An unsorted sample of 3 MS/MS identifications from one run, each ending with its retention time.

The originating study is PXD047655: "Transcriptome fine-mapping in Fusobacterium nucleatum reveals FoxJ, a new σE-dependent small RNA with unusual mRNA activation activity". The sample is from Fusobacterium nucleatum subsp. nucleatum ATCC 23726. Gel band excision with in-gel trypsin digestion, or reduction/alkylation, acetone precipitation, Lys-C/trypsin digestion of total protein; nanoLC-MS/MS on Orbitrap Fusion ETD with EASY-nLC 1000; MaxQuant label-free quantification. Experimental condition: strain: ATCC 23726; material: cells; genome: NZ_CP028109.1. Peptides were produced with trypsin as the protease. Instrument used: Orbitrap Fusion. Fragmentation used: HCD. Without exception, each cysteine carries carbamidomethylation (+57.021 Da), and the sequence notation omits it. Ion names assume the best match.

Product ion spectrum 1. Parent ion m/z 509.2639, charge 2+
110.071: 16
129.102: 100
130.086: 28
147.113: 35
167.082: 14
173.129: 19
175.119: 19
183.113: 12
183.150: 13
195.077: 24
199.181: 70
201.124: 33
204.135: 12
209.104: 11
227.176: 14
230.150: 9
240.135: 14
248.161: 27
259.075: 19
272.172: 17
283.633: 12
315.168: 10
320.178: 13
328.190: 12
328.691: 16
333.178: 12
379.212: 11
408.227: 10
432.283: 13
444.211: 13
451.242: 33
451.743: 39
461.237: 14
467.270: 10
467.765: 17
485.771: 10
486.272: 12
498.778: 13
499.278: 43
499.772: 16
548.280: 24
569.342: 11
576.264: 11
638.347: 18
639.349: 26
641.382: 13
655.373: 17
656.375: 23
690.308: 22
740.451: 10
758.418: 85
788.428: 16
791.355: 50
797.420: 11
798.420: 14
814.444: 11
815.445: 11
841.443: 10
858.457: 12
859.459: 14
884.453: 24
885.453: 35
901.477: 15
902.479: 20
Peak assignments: 147.113 = y1 +K | 204.135 = y2 +G | 333.178 = y3 +E | 461.237 = y4 +Q | 576.264 = y5 +N[Deamidated] | 690.308 = y7 +GG | 791.355 = y8 +T | 227.176 = b2 +II | 129.102 = y1-H2O | 130.086 = y1-NH3 | 315.168 = y3-H2O | 444.211 = y4-NH3 | 199.181 = a2
Top hit: IITGGN[Deamidated]QEGK
Match confidence: 98%
Elution time: 28.7 minutes

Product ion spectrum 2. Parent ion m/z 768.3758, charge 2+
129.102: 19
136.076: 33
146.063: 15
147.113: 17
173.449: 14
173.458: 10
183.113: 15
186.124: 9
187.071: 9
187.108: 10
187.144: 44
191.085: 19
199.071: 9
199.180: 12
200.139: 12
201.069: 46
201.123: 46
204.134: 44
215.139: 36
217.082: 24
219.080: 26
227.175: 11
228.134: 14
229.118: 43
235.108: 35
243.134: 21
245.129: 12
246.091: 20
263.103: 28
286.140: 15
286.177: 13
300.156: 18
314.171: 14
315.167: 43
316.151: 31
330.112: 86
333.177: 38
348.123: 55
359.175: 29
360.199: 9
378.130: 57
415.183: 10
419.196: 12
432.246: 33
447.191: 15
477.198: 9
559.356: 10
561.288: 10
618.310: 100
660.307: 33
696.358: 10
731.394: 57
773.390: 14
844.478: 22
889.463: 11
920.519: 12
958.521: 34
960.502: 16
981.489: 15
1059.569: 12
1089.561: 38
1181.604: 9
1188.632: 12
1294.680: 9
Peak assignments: 147.113 = y1 +K | 204.134 = y2 +G | 333.177 = y3 +E | 432.246 = y4 +V | 561.288 = y5 +E | 618.310 = y6 +G | 731.394 = y7 +I | 844.478 = y8 +L | 958.521 = y9 +N | 1089.561 = y10 +M | 1188.632 = y11 +V | 219.080 = b2 +MS | 348.123 = b3 +E | 447.191 = b4 +V | 129.102 = y1-H2O | 186.124 = y2-H2O | 187.108 = y2-NH3 | 315.167 = y3-H2O | 316.151 = y3-NH3 | 201.069 = b2-H2O | 330.112 = b3-H2O | 191.085 = a2 | 419.196 = a4 | 187.071 = int. GE | 199.071 = int. SE-H2O | 199.180 = int. LI-CO | 200.139 = int. NL-CO | 201.123 = int. EV-CO | 217.082 = int. SE | 227.175 = int. LI | 228.134 = int. NL | 229.118 = int. EV | 246.091 = int. MN | 286.140 = int. GEV | 300.156 = int. IGE | 359.175 = int. MNL | 415.183 = int. GEVE
Top hit: MSEVMNLIGEVEGK
Match confidence: 99%
Elution time: 111.4 minutes

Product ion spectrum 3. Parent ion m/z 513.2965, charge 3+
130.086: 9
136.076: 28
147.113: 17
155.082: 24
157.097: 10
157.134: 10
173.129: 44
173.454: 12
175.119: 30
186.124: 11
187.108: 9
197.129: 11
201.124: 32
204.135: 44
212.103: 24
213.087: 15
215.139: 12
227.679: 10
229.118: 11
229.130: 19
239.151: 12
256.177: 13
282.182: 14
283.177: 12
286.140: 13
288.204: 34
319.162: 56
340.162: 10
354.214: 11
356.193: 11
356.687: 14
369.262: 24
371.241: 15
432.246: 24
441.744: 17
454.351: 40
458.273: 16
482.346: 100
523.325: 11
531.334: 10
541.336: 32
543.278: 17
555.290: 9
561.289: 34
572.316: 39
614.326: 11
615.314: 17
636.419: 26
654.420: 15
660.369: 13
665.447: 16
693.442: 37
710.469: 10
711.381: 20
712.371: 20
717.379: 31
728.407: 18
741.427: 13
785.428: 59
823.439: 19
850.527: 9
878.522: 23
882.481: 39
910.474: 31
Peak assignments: 147.113 = y1 +K | 204.135 = y2 +G | 319.162 = y3 +N[Deamidated] | 432.246 = y4 +I | 561.289 = y5 +E | 717.379 = y7 +GV | 256.177 = b2 +VR | 369.262 = b3 +L | 482.346 = b4 +I | 636.419 = b6 +PG | 693.442 = b7 +G | 878.522 = b9 +QG | 130.086 = y1-NH3 | 186.124 = y2-H2O | 187.108 = y2-NH3 | 543.278 = y5-H2O | 239.151 = b2-NH3 | 454.351 = a4 | 665.447 = a7 | 850.527 = a9 | 212.103 = int. PGG | 286.140 = int. GVE | 340.162 = int. PGGQ
Top hit: VRLIPGGQGVEIN[Deamidated]GK
Match confidence: 99%
Elution time: 70.2 minutes